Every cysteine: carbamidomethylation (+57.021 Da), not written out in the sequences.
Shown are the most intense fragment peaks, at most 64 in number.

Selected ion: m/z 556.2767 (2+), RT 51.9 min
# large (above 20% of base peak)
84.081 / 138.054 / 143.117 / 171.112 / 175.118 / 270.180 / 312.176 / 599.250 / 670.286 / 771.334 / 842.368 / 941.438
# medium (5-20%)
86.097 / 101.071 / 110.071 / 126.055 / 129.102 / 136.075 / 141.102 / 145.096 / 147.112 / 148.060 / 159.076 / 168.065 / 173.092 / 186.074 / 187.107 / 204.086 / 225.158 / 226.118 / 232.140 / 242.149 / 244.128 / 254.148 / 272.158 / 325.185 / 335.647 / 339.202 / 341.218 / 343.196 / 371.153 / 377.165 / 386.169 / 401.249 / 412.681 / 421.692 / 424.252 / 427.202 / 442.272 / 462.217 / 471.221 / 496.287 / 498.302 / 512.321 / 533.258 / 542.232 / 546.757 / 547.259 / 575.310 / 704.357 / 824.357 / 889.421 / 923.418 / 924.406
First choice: AVVATAGN[Deamidated]DHR, probability 0.99
Modifications: deamidation on N8; Theoretical neutral mass: 1110.5418 Da; Error: -2.6 ppm; Share of listed intensity explained: 70%; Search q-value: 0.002; Precursor neutral mass: 1110.539 Da
Peak assignments:
175.118,y1
312.176,y2
427.202,y3
542.232,y4
599.250,y5
670.286,y6
335.647,y6++
771.334,y7
386.169,y7++
842.368,y8
421.692,y8++
941.438,y9
471.221,y9++
171.112,b2
270.180,b3
341.218,b4
377.165,y7-H2O++
824.357,y8-H2O
412.681,y8-H2O++
924.406,y9-NH3
462.217,y9-H2O++
424.252,b5-H2O
143.117,a2
145.096,int. AT-CO
173.092,int. AT
226.118,int. ATA-H2O
244.128,int. ATA
254.148,int. VAT-H2O
272.158,int. VAT
343.196,int. VATA
110.071,imm H

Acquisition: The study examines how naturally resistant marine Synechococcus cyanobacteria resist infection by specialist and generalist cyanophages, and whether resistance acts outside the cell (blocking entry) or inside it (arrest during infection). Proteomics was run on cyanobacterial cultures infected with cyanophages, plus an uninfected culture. The digestion used trypsin. The measurements used Q Exactive as the mass spectrometer and HCD for fragmentation.